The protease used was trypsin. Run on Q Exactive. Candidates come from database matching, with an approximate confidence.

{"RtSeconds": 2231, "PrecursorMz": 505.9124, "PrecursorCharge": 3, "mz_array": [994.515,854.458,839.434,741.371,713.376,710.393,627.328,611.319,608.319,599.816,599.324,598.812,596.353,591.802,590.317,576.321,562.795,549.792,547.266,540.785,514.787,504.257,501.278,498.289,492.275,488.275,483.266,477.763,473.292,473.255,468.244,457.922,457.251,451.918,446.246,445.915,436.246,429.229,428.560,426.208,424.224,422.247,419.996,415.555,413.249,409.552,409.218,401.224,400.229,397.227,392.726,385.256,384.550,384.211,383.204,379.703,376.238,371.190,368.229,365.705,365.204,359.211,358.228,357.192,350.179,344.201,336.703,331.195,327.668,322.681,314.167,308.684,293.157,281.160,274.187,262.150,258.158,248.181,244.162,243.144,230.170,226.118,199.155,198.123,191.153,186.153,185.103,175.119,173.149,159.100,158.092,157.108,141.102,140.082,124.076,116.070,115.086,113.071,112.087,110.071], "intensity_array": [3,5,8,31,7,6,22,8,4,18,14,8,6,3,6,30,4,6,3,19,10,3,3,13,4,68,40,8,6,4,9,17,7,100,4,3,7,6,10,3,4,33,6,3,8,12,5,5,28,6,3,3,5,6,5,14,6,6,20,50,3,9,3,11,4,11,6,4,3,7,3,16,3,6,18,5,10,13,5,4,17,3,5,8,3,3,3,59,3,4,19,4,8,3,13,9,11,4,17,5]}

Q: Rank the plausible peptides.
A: [TMT6plex]-ERENLM[Oxidation]GS[Phospho]VR
Confidence: 99%

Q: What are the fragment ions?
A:
112.087 → immonium R-NH3
157.108 → y1-H2O
158.092 → y1-NH3
175.119 → y1
230.170 → tag ion
258.158 → b2 2+
274.187 → y2
314.167 → b3-NH3 2+
322.681 → b3 2+
359.211 → b1
371.190 → b4-NH3 2+
379.703 → b4 2+
400.229 → y4-H3PO4
436.246 → b5 2+
473.255 → precursor-H3PO4 3+
498.289 → b2-NH3
547.266 → y5-H3PO4
627.328 → b3-NH3
741.371 → b4-NH3
854.458 → b5-NH3

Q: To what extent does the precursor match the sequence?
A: Calculation gives m/z 505.9111, hence an error of +2.5 ppm.

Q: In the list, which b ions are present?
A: b1, b2, b3, b4 and b5.